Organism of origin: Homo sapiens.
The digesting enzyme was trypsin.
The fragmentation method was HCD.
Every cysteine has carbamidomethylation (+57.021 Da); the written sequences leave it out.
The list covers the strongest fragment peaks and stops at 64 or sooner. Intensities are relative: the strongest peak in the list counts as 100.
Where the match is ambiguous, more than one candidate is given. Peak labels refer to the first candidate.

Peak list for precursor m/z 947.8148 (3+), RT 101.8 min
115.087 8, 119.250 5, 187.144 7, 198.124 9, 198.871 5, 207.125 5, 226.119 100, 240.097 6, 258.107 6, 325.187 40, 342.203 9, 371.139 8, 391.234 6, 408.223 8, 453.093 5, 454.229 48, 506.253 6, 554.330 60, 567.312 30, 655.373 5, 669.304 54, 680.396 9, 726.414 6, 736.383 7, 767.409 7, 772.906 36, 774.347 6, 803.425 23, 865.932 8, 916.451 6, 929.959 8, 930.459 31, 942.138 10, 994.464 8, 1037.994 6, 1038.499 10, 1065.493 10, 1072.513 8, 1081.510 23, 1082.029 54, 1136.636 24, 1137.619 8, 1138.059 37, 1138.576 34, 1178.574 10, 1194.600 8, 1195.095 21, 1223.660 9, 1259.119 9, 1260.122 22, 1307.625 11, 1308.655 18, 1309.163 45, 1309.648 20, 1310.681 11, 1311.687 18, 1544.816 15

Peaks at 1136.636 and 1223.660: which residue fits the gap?
gap=87.024; residue=serine (S); residue mass=87.032

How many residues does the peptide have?
A total of 29 residues.

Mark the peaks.
y6 (554.33); y7 +T (655.37); y8 +A (726.41); y12 (1136.64); y13 +S (1223.66); y14 +S (1310.68); y16 +PH (1544.82); y16^2 (772.91); y18^2 +GE (865.93); y20^2 +GA (929.96); y22^2 +SE (1037.99); y23^2 +S (1081.51); y24^2 +L (1138.06); y25^2 +I (1194.60); y26^2 +E (1259.12); y27^2 +V (1308.66); b2 +PQ (226.12); b3 +V (325.19); b4 +E (454.23); b5 +I (567.31); b6 +L (680.40); y23-18^2 (1072.51); a2 (198.12); precursor-17^3 (942.14); int EGA-18 (240.10); int EGA (258.11); int VEI (342.20); int PGGPV (408.22); y22^2+i (1038.50); y25^2+i (1195.10); y27^2+i (1309.16)

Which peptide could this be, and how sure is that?
PQVEILSSEGAGEPHSSPELAATPGGPVK
Assignment confidence: 99%

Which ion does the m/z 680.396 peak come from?
m/z 680.396 is assigned as b6, that is, the first 6 residues (PQVEIL), charge 1+.

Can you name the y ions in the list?
y6, y7, y8, y12, y13, y14, y16, y18, y20, y22, y23, y24, y25, y26 and y27.